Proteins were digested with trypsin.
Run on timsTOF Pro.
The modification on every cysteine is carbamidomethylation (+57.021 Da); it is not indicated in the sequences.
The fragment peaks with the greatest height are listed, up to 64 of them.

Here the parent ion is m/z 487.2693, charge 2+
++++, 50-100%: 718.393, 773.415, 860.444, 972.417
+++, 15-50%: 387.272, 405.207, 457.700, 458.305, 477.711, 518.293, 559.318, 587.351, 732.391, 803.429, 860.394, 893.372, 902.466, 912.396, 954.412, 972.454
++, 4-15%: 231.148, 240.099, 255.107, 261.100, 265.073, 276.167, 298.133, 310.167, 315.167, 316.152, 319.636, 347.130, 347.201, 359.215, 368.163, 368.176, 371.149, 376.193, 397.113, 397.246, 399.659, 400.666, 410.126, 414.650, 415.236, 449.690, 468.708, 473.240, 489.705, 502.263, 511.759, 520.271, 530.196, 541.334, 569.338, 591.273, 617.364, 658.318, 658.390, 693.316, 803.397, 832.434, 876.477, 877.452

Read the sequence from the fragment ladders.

Precursor m/z 487.2693 at 2+ works out to 972.524 Da neutral mass.

y series, read from the C-terminus, beginning at water plus a proton (19.018):
y2 276.167: +257.149 = possibly E + K, or R + T (order not shown)
y3 405.207: +129.040 = E
y4 518.293: +113.086 = L/I
y5 617.364: +99.071 = V
y6 732.391: +115.027 = D
y7 803.429: +71.038 = A
y8 860.444: +57.015 = G
From the last y ion up to MH+: 113.09 = L/I

From these steps alone: LGADVLE(257.149 Da). I and L are not distinguished.

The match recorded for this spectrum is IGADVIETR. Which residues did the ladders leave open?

- TR: calculated 257.149, observed 257.149
Total: 972.524 Da calculated, 972.524 Da from the precursor.

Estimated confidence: 99%
Fragment ions: 276.167 [y_2], 405.207 [y_3], 518.293 [y_4], 617.364 [y_5], 732.391 [y_6], 803.429 [y_7], 860.444 [y_8], 569.338 [b_6], 541.334 [a_6]